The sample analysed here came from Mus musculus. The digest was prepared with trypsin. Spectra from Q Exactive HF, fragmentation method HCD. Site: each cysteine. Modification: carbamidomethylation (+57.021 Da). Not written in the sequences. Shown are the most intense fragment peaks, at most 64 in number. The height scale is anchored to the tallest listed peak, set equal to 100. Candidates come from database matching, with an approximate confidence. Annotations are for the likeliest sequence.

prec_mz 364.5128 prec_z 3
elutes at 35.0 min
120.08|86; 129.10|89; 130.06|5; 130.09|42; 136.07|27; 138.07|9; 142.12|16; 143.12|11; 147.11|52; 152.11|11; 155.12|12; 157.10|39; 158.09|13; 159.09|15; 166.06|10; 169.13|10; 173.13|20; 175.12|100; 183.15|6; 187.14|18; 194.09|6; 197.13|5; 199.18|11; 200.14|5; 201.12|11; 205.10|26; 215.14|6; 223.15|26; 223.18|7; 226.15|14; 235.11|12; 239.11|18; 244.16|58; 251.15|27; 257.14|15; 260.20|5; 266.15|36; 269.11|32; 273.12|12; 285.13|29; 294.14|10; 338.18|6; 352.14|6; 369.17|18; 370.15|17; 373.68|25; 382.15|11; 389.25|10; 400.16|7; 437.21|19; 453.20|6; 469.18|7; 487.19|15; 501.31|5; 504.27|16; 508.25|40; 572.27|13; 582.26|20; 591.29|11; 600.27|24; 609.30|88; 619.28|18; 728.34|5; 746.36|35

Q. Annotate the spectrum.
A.
- y1, 175.12
- y3, 437.21
- y4, 508.25
- y5, 609.30
- y6, 746.36
- y6^2, 373.68
- b2, 215.14
- y1-NH3, 158.09
- y2-NH3, 273.12
- y5-H2O, 591.29
- y6-H2O, 728.34
- b2-H2O, 197.13
- a2, 187.14
- internal TMH-H2O, 352.14
- internal TMH, 370.15
- imm. F, 120.08

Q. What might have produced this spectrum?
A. LTMHTAFDR
Confidence in the match: 99%

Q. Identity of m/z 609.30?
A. m/z 609.30, ion y5, the last 5 residues (TAFDR), charge 1+.

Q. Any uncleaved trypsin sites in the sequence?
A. Zero missed sites.